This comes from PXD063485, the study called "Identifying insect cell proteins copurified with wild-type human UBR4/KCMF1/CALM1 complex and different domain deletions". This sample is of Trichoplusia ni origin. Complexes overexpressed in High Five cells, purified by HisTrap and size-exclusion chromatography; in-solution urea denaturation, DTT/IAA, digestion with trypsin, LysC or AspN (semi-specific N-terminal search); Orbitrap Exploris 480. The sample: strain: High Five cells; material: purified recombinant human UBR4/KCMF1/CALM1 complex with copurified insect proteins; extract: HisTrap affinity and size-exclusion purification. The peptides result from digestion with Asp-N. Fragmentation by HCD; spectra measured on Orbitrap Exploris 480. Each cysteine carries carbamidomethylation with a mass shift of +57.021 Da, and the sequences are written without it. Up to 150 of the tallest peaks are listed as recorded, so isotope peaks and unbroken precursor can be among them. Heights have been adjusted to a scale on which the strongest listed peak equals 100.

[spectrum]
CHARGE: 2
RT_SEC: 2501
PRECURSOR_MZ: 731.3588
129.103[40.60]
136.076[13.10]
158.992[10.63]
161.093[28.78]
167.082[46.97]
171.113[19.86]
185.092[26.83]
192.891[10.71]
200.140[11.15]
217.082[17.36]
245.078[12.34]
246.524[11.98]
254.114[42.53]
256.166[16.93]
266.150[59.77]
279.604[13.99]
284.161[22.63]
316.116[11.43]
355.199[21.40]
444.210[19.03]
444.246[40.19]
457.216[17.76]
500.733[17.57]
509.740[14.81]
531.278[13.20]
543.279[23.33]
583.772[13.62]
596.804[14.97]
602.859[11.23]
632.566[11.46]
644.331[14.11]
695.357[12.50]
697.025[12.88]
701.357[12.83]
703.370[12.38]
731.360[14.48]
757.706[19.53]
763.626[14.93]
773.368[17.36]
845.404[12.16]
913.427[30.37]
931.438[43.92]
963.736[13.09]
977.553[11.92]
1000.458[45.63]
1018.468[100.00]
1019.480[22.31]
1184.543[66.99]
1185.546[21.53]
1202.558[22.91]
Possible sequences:
  DEAKVTESASPSVAA | 99%
Mods: none | Molecular formula: C60H100N16O26 | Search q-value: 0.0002 | Protein match: GATOR complex protein MIOS isoform X1 (LOC113501837, A0A7E5WET2) | Residues: 154-168
Explained peaks: 161.093 y2, 167.082 int. SP-H2O, 171.113 int. VA, 185.092 int. SP, 200.140 int. AK, 217.082 a2, 245.078 b2, 266.150 int. PSV-H2O, 284.161 int. PSV, 316.116 b3, 355.199 int. PSVA, 444.210 b4, 444.246 y5, 457.216 b9-H2O++, 500.733 b10-H2O++, 509.740 b10++, 531.278 y6, 543.279 b5, 644.331 b6, 731.360 precursor++, 773.368 b7, 913.427 b9-H2O, 931.438 b9, 1000.458 b10-H2O, 1018.468 b10, 1019.480 b10 isotope, 1184.543 b12-H2O, 1185.546 b12-H2O isotope, 1202.558 b12